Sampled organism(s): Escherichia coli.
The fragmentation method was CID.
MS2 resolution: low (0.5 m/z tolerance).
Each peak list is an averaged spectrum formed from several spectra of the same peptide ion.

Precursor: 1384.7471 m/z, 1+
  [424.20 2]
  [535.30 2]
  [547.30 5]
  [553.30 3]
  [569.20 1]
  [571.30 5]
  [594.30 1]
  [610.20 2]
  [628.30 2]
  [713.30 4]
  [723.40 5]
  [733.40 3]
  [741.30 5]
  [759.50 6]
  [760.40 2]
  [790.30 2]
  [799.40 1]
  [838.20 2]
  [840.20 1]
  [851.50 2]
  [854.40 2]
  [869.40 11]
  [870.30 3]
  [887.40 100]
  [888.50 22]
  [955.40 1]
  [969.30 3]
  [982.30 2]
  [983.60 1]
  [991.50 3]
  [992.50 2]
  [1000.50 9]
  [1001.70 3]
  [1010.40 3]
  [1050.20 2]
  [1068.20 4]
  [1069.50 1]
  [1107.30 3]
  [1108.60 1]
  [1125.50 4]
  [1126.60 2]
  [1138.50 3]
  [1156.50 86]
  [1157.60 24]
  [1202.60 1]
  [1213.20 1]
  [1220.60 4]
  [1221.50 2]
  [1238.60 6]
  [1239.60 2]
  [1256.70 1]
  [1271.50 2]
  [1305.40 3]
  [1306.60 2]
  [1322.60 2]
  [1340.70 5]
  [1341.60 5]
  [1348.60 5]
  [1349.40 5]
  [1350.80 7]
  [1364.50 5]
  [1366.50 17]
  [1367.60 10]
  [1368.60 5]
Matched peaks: y8-H2O (869.40), y8-H2O M+1 (870.30), y8 (887.40), y8 M+1 (888.50), y9 (1000.50), y11 (1156.50), y11 M+1 (1157.60), b12-H2O (1220.60), b12-H2O M+1 (1221.50)
Ranking: {"LDGVIPGWTEGLK": "99%"}
Modified residues: none; Protein: FKBP-type peptidyl-prolyl cis-trans isomerase FkpA (fkpA, P45523); Residues: 195-207; Protein's organism: Escherichia coli